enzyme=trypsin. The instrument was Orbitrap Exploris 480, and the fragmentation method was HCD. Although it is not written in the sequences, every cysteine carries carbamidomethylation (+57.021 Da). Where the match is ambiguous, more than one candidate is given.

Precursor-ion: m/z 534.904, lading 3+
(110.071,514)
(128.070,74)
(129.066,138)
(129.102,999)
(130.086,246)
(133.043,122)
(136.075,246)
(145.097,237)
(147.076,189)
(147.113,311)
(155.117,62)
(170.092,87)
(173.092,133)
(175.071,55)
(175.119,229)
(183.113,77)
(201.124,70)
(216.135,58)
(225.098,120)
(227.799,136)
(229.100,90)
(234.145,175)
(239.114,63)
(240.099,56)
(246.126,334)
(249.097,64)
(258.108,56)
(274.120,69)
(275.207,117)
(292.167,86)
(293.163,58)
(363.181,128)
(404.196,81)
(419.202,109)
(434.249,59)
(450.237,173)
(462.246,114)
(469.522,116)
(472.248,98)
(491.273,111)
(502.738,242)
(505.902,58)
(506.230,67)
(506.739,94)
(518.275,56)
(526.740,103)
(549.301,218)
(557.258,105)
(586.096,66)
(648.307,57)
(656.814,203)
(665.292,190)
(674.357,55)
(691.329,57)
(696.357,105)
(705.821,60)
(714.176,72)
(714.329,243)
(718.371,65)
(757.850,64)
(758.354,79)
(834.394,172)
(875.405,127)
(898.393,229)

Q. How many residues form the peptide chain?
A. 13 residues.

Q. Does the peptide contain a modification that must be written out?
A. No reportable modification.

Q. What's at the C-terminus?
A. Lysine (K)

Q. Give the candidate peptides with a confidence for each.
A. CLSETHGEREPCK
Estimated confidence: 99%

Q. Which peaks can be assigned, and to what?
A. y1 at 147.113, y3 at 404.196, y7 at 875.405, y8++ at 506.739, y9++ at 557.258, y11++ at 665.292, b2 at 274.120, y1-H2O at 129.102, y1-NH3 at 130.086, b9-H2O++ at 526.740, a1 at 133.043, a2 at 246.126, imm(H) at 110.071

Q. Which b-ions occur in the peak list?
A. b2.